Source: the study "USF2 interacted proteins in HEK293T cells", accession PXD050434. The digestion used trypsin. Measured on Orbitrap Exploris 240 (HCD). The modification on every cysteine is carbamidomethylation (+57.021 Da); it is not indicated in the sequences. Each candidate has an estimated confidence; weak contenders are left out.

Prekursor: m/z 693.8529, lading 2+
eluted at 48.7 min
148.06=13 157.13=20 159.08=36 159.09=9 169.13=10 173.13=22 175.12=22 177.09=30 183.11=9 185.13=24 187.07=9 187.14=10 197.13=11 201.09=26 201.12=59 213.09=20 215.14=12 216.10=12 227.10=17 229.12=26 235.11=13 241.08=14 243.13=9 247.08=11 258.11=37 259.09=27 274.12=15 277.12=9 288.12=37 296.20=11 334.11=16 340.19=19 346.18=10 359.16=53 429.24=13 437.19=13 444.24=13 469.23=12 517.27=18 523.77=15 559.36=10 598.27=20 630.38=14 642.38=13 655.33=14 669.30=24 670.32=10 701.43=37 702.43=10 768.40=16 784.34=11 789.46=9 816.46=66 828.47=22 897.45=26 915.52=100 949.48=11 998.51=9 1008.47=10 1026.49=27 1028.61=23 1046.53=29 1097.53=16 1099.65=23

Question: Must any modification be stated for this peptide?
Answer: No, none.

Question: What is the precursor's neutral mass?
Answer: The expression (m/z − 1.00728) × 2 evaluates to 1385.691 Da.

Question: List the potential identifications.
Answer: VTLDPELEEALAS
How sure: very high

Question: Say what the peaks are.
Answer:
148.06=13[unassigned] 157.13=20[unassigned] 159.08=36[y2-H2O] 159.09=9[unassigned] 169.13=10[unassigned] 173.13=22[a2] 175.12=22[unassigned] 177.09=30[y2] 183.11=9[b2-H2O] 185.13=24[unassigned] 187.07=9[unassigned] 187.14=10[unassigned] 197.13=11[unassigned] 201.09=26[unassigned] 201.12=59[b2] 213.09=20[unassigned] 215.14=12[unassigned] 216.10=12[unassigned] 227.10=17[unassigned] 229.12=26[unassigned] 235.11=13[unassigned] 241.08=14[unassigned] 243.13=9[unassigned] 247.08=11[unassigned] 258.11=37[unassigned] 259.09=27[unassigned] 274.12=15[unassigned] 277.12=9[unassigned] 288.12=37[unassigned] 296.20=11[b3-H2O] 334.11=16[unassigned] 340.19=19[internal PEL] 346.18=10[unassigned] 359.16=53[unassigned] 429.24=13[b4] 437.19=13[unassigned] 444.24=13[unassigned] 469.23=12[internal PELE] 517.27=18[unassigned] 523.77=15[unassigned] 559.36=10[unassigned] 598.27=20[internal PELEE] 630.38=14[unassigned] 642.38=13[unassigned] 655.33=14[b6] 669.30=24[unassigned] 670.32=10[unassigned] 701.43=37[unassigned] 702.43=10[unassigned] 768.40=16[b7] 784.34=11[unassigned] 789.46=9[unassigned] 816.46=66[unassigned] 828.47=22[unassigned] 897.45=26[b8] 915.52=100[unassigned] 949.48=11[unassigned] 998.51=9[a9] 1008.47=10[b9-H2O] 1026.49=27[b9] 1028.61=23[unassigned] 1046.53=29[unassigned] 1097.53=16[b10] 1099.65=23[unassigned]

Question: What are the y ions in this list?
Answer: y2.

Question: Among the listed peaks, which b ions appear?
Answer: b2, b4, b6, b7, b8, b9 and b10.